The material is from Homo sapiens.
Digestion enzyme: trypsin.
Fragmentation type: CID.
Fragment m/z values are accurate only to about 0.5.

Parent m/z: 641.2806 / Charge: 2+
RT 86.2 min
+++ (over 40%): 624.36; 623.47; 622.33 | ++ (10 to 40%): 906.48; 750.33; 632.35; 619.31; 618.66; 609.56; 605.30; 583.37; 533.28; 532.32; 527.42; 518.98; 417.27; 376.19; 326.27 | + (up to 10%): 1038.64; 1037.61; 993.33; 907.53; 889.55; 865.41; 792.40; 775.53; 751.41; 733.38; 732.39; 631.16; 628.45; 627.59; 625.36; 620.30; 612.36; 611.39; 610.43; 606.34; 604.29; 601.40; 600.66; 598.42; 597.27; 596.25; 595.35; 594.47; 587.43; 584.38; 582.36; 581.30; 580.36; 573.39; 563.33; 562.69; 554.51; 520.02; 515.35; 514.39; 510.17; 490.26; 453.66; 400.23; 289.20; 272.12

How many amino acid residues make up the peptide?
10 amino acid residues.

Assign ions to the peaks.
289.20,y2+ +NR
417.27,y3+ +Q
532.32,y4+ +D
792.40,y6+ +M(ox)I
906.48,y7+ +N
453.66,y7++
527.42,y8++ +F
376.19,b3+ +(fo)-EAF
490.26,b4+ +N
750.33,b6+ +M(ox)I
865.41,b7+ +D
993.33,b8+ +Q
272.12,y2-NH3+
400.23,y3-NH3+
515.35,y4-NH3+
619.31,b5-H2O+
732.39,b6-H2O+
632.35,precursor-H2O++
533.28,y4+ M+1
751.41,b6+ M+1
907.53,y7+ M+1

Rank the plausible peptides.
(fo)-EAFNM(ox)IDQNR - 90%

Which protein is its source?
Myosin regulatory light polypeptide 9 (MYL9, P24844), residues 36 to 45 (shared; other genes: 2).